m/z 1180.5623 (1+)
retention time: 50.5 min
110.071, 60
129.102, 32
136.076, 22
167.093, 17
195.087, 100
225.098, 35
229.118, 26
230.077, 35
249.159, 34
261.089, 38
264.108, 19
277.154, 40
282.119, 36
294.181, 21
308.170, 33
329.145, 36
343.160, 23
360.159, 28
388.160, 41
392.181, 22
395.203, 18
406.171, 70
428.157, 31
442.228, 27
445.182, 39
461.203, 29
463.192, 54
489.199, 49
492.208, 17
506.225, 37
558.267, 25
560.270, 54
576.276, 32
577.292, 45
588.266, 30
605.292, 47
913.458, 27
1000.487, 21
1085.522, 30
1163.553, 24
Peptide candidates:
1. YLDNVIGHSY 99%
Modifications: none
Theoretical neutral mass: 1179.5560 Da
Intensity explained: 53%
Backbone bonds with an ion: 6 of 9
Protein: tRNA (adenine(58)-N(1))-methyltransferase non-catalytic subunit TRM6 (TRMT6, Q9UJA5)
Location: 53-62
Species: Homo sapiens
Precursor neutral mass: 1179.555 Da
Order not shown by the fragments: Y1-L2, H8-Y10
Assignments:
- 406.171: y3
- 110.071: imm H
- 463.192: y4
- 605.292: b5
- 388.160: y3-H2O
- 277.154: b2
- 445.182: y4-H2O
- 506.225: b4
- 329.145: internal DNV
- 282.119: internal GHS
- 249.159: a2
- 308.170: internal IGH
- 576.276: y5
- 588.266: b5-NH3
- 442.228: internal LDNV
- 558.267: y5-H2O
- 343.160: internal LDN
- 392.181: b3
- 136.076: imm Y
- 264.108: internal GHS-H2O
- 395.203: internal IGHS

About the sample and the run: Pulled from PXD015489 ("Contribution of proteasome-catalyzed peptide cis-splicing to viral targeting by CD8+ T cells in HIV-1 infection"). The biological material was derived from Homo sapiens. Experimental condition: strain: C8166; material: T cell line cells; treatment: uninfected; extract: HLA class I-bound peptides (W6/32 immunoprecipitation). Digestion protocol: none (no protease). Instrument = Orbitrap Fusion Lumos.